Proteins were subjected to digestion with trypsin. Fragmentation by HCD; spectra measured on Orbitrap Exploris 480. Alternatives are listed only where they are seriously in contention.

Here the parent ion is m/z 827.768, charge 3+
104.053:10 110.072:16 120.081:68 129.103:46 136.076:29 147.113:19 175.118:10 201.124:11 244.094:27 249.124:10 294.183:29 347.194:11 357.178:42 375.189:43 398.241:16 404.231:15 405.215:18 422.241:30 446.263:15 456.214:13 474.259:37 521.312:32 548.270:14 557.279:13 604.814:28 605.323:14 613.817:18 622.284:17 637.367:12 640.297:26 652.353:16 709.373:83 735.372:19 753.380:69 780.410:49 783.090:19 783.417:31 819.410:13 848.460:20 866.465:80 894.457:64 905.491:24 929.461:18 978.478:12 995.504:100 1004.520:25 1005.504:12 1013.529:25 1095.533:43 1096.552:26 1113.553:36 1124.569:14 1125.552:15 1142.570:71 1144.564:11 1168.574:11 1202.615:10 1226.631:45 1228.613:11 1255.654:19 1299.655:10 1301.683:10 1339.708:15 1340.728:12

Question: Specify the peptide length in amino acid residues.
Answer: 23 residues.

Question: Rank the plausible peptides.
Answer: SSSLVPKDDPSLLFTNAGMVQFK (confident)

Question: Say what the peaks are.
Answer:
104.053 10 imm. M
110.072 16 ?
120.081 68 imm. F
129.103 46 y_1-H2O
136.076 29 ?
147.113 19 y_1
175.118 10 ?
201.124 11 internal SL
244.094 27 b_3-H2O
249.124 10 internal FT
294.183 29 y_2
347.194 11 a_4
357.178 42 b_4-H2O
375.189 43 b_4
398.241 16 ?
404.231 15 y_3-H2O
405.215 18 y_3-NH3
422.241 30 y_3
446.263 15 a_5
456.214 13 internal PKDD
474.259 37 b_5
521.312 32 y_4
548.270 14 b_11-H2O++
557.279 13 b_11++
604.814 28 b_12-H2O++
605.323 14 ?
613.817 18 b_12++
622.284 17 ?
637.367 12 ?
640.297 26 internal PKDDPS
652.353 16 y_5
709.373 83 y_6
735.372 19 ?
753.380 69 ?
780.410 49 y_7
783.090 19 ?
783.417 31 ?
819.410 13 ?
848.460 20 ?
866.465 80 ?
894.457 64 y_8
905.491 24 ?
929.461 18 b_9
978.478 12 y_9-NH3
995.504 100 y_9
1004.520 25 y_18++
1005.504 12 ?
1013.529 25 ?
1095.533 43 b_11-H2O
1096.552 26 ?
1113.553 36 b_11
1124.569 14 y_10-H2O
1125.552 15 y_10-NH3
1142.570 71 y_10
1144.564 11 ?
1168.574 11 ?
1202.615 10 ?
1226.631 45 b_12
1228.613 11 ?
1255.654 19 y_11
1299.655 10 ?
1301.683 10 ?
1339.708 15 b_13
1340.728 12 ?

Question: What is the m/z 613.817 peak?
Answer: The annotation at m/z 613.817 is b_12++, which stands for the first 12 residues (SSSLVPKDDPSL), charge 2+.

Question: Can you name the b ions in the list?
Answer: b4, b5, b9, b11, b12 and b13.